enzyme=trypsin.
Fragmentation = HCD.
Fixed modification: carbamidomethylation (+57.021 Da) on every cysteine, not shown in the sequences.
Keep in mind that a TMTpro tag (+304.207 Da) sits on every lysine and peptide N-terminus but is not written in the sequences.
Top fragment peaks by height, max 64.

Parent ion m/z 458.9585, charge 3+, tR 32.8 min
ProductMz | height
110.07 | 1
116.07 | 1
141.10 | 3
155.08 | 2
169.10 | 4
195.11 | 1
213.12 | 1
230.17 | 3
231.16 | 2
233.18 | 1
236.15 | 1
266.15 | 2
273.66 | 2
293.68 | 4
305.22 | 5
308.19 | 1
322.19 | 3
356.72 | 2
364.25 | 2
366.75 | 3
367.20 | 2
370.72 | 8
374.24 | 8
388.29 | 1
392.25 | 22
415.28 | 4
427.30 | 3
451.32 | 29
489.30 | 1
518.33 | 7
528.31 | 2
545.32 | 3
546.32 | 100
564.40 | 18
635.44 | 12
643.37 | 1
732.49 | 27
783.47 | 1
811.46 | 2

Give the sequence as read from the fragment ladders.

With m/z 458.9585 and charge 3+, the precursor has a neutral mass of 1373.854 Da.

y series | from C-terminus | start H2O + H+ (19.018):
y1 451.32: +432.30 = K(+304.21)
y2 564.40: +113.08 = L/I
y3 635.44: +71.04 = A
y4 732.49: +97.05 = P
What is left from the last y ion to MH+: 642.37 = residues left unassigned

We read the b series from the N-terminus, starting from a proton (1.007):
b1 392.25: +391.24 = S with the terminal +304.21
b2 489.30: +97.05 = P
b3 546.32: +57.02 = G
b4 643.37: +97.05 = P
b6 811.46: +168.09 = a gap consistent with A + P
The gap from the last b ion to the whole peptide (MH+, less water) is 545.39, which corresponds to a gap consistent with K(+304.21) + L/I

Spectrum assigned to SPGPPALK (calc. 1373.853 Da). The mass differences alone cannot distinguish L from I.

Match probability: 99%
Ion assignments: int PA-CO (141.10); int PG (155.08); int PA (169.10); int PP (195.11); int PPA (266.15); intact tag (305.22); a1 (364.25); y4²⁺ (366.75); b1 (392.25); y5²⁺ (415.28); y1 (451.32); b2 (489.30); a3 (518.33); b3-H2O (528.31); b3 (546.32); y2 (564.40); y3 (635.44); b4 (643.37); y4 (732.49); a6 (783.47); b6 (811.46)